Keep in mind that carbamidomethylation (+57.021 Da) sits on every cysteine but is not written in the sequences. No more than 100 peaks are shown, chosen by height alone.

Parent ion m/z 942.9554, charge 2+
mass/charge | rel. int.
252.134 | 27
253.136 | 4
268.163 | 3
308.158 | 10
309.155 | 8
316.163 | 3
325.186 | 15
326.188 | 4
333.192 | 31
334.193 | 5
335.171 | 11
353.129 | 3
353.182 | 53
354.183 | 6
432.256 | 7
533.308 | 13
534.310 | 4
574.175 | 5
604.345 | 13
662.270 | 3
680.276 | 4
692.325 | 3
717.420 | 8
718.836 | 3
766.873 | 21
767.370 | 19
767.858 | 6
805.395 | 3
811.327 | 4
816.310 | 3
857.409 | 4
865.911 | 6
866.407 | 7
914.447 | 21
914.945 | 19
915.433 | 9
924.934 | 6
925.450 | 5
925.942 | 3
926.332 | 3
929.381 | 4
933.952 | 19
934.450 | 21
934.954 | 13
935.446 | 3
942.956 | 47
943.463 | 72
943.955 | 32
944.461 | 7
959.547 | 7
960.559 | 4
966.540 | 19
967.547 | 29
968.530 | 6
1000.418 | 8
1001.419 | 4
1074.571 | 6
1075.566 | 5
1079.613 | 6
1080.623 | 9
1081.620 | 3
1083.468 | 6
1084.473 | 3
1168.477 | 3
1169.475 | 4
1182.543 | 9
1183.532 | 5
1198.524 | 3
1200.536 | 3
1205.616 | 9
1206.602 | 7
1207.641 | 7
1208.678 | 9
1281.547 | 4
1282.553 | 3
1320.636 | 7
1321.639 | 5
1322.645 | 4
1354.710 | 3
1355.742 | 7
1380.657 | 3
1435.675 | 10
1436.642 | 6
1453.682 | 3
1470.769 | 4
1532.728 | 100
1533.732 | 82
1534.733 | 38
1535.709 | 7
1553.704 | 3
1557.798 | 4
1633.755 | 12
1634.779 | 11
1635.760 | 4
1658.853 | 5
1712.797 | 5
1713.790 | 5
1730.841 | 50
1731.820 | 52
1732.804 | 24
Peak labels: y2 at 333.192 | y3 at 432.256 | y4 at 533.308 | y5 at 604.345 | y6 at 717.420 | y8 at 959.547 | y9 at 1074.571 | y10 at 1205.616 | y11 at 1320.636 | y12 at 1435.675 | y13 at 1532.728 | y13++ at 766.873 | y14 at 1633.755 | y15 at 1730.841 | y15++ at 865.911 | y16++ at 914.447 | b3 at 252.134 | b4 at 353.182 | b7 at 680.276 | b8 at 811.327 | b11 at 1168.477 | b12 at 1281.547 | y2-NH3 at 316.163 | y15-H2O at 1712.797 | y15-NH3++ at 857.409 | b4-H2O at 335.171 | b7-H2O at 662.270 | a4 at 325.186 | prec-H2O++ at 933.952 | prec++ at 942.956 | int PDDMD at 574.175 | b3 isotope at 253.136 | a4 isotope at 326.188 | y2 isotope at 334.193 | b4 isotope at 354.183 | y4 isotope at 534.310 | y13++ isotope at 767.370 | y15++ isotope at 866.407 | y16++ isotope at 914.945 | prec-H2O++ isotope at 934.450 | prec-H2O++ 2nd isotope at 934.954 | prec++ isotope at 943.463 | y9 isotope at 1075.566 | b11 isotope at 1169.475 | b12 isotope at 1282.553 | y11 isotope at 1321.639 | y11 2nd isotope at 1322.645 | y13 isotope at 1533.732 | y13 2nd isotope at 1534.733 | y15-H2O isotope at 1713.790
Putative peptide: GPPTPDDMDELLATVWK
Confidence: near certain, 99%
Mods: none
Calculated monoisotopic mass: 1883.8975 Da
Explained intensity: 68%
Bond coverage: 14 of 16
Measured neutral mass: 1883.896 Da
Order taken from the database: E10-L11, W16-K17

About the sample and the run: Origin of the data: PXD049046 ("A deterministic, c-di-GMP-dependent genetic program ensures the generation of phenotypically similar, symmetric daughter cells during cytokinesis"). The specimen is from Myxococcus xanthus. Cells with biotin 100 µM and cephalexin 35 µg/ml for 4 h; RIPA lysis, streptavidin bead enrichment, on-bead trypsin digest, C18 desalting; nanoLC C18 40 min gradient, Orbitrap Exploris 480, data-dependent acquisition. Sample conditions: material: cells; treatment: biotin 100 µM and cephalexin 35 µg/ml; time: 4 h; medium: 1% CTT liquid medium; extract: streptavidin enrichment of biotinylated proteins, on-bead tryptic digest. For digestion, trypsin was used. How were the spectra acquired? On Orbitrap Exploris 480, using HCD.